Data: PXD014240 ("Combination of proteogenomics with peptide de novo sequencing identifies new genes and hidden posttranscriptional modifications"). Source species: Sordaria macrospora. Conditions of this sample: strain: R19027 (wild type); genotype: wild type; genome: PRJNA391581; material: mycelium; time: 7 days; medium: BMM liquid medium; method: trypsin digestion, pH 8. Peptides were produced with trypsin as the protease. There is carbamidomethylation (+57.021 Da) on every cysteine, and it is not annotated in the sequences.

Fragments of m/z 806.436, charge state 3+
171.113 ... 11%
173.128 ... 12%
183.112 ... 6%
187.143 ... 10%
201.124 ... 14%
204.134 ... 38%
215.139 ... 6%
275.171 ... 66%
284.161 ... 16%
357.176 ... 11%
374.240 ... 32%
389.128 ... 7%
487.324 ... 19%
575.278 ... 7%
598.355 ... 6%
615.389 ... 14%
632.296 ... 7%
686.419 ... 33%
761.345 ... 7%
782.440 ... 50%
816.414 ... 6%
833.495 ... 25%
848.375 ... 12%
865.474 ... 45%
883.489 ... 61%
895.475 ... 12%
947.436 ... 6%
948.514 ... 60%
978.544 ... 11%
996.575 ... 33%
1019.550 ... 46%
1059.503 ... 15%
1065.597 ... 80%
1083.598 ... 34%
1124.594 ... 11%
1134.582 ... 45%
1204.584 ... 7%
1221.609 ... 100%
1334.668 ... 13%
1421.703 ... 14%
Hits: {"GLGEKPTVTLSLSDADFAQLVAGK": 0.99}
Modified residues: none | Molecular formula: C107H177N27O36 | Theoretical neutral mass: 2416.2850 Da | Share of listed intensity explained: 85% | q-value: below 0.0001 | From protein: SCP2 domain-containing protein (SMACR_06565, A0A8S8ZZZ9) | Residues: 66-89 | Species: Sordaria macrospora | Measured neutral mass: 2416.286 Da
Peaks accounted for:
- y12, 1221.609
- b11-H2O, 1065.597
- y3, 275.171
- b9, 883.489
- y9, 948.514
- b8, 782.440
- y10, 1019.550
- y11, 1134.582
- b9-H2O, 865.474
- y2, 204.134
- b11, 1083.598
- y7, 686.419
- b10, 996.575
- y4, 374.240
- y8, 833.495
- y5, 487.324
- TV internal, 201.124
- TV-CO internal, 173.128
- b4, 357.176
- b2, 171.113
- TL-CO internal, 187.143
- SDAD internal, 389.128
- y12-NH3, 1204.584
- TV-H2O internal, 183.112
- TL internal, 215.139
- y6-NH3, 598.355